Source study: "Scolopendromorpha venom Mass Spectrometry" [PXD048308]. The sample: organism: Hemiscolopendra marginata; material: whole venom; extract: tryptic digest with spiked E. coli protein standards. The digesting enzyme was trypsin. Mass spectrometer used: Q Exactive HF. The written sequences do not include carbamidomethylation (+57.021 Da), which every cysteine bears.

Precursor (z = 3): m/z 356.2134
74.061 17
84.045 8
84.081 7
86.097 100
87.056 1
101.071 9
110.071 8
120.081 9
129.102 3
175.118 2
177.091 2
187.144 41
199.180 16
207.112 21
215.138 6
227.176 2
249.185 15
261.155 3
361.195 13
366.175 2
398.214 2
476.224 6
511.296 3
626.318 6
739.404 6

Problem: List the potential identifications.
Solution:
#1 TLILDLHNK	firm, 99%

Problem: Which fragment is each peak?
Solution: y1++ 74.061, immonium K-NH3 84.081, immonium L/I 86.097, immonium N 87.056, immonium H 110.071, y1-H2O 129.102, a2 187.144, internal LI-CO 199.180, b2 215.138, internal LI 227.176, y2 261.155, internal DLH 366.175, y3 398.214, y4 511.296, y5 626.318, y6 739.404

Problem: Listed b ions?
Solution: b2.

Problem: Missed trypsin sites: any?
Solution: Zero.

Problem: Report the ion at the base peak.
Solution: m/z 86.097 is assigned as immonium L/I, that is, the immonium ion of leucine or isoleucine.